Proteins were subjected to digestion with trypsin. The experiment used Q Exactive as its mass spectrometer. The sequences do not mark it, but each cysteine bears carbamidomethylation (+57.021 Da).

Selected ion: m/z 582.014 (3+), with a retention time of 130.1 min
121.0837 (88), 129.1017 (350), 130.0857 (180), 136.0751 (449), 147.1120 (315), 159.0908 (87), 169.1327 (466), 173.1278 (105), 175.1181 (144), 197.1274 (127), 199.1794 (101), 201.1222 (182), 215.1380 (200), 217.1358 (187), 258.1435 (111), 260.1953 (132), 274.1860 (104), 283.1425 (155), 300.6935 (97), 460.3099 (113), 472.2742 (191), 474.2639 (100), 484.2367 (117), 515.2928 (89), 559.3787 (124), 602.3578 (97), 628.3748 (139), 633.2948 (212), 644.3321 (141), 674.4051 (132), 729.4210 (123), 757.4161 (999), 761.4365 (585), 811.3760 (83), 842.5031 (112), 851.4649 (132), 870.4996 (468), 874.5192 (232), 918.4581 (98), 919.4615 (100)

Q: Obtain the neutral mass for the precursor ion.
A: Subtract 1.00728 from the m/z and multiply the result by 3: 1743.020 Da.

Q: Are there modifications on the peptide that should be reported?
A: No.

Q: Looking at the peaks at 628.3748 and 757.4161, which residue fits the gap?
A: Spacing 129.0413 -> glutamate (E), residue mass 129.0426.

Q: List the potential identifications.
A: ISRGTIEILSDVSLIK (prob. 99%)

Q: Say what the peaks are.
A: y1-H2O (129.1017), y1-NH3 (130.0857), y1 (147.1120), a2 (173.1278), internal-TI-H2O (197.1274), b2 (201.1222), internal-TI (215.1380), y2 (260.1953), y4 (460.3099), b5 (515.2928), y5 (559.3787), b6 (628.3748), y6 (674.4051), a7 (729.4210), b7 (757.4161), y7 (761.4365), a8 (842.5031), b8 (870.4996), y8 (874.5192)

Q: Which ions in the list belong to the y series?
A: y1, y2, y4, y5, y6, y7 and y8.

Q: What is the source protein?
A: 60S acidic ribosomal protein P0 (RPLP0, A0A671TJZ8), residues 147 to 162 (not unique: other genes encoding it, 1).

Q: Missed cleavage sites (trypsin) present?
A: 1 altogether: after R3.

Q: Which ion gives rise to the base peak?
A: Ion b7 is the peak at m/z 757.4161: the first 7 residues (ISRGTIE), charge 1+.